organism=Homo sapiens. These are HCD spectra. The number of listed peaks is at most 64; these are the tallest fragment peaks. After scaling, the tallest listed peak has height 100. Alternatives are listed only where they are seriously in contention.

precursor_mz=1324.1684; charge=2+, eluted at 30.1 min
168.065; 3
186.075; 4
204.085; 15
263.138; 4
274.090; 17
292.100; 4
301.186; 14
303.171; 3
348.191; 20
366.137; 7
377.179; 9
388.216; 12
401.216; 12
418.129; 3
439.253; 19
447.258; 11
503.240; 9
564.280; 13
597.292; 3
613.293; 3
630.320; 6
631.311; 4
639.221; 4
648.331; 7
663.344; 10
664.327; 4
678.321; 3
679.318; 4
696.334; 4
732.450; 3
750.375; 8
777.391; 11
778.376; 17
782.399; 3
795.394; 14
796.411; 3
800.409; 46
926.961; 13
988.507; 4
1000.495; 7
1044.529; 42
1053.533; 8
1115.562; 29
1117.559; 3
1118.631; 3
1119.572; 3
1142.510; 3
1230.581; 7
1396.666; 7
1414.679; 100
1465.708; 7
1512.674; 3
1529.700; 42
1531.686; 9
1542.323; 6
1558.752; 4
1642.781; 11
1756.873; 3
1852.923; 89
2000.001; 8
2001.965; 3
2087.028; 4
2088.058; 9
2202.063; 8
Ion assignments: 301.19 y3 +PGK, 388.22 y4 +S, 503.24 y5 +D, 800.41 y8 +PSL, 1044.53 y10 +PF, 1115.56 y11 +A, 1230.58 y12 +D, 1414.68 y14 +PS, 1529.70 y15 +D, 1642.78 y16 +L, 1852.92 y18 +PL, 926.96 y18^2, 2000.00 y19 +F, 1000.50 y19^2, 2087.03 y20 +S, 348.19 b3 +ALY, 447.26 b4 +V, 648.33 b6 +NS, 795.39 b7 +F, 1118.63 b10 +PLL, 782.40 y8-H2O, 1396.67 y14-H2O, 1512.67 y15-NH3, 630.32 b6-H2O, 631.31 b6-NH3, 777.39 b7-H2O, 778.38 b7-NH3, 988.51 b9-NH3, 263.14 int(YV), 377.18 int(YVN), 439.25 int(PLLD)
Proposed sequence: ALYVNSFPLLDPSDAPFPSLDSPGK
Confidence: 99%
Bonds covered: 15 of 24
Neutral mass: 2646.322 Da
Residues whose order the peaks leave open: A1-Y3, P8-L9, P12-S13, P16-F17, P18-L20, P23-K25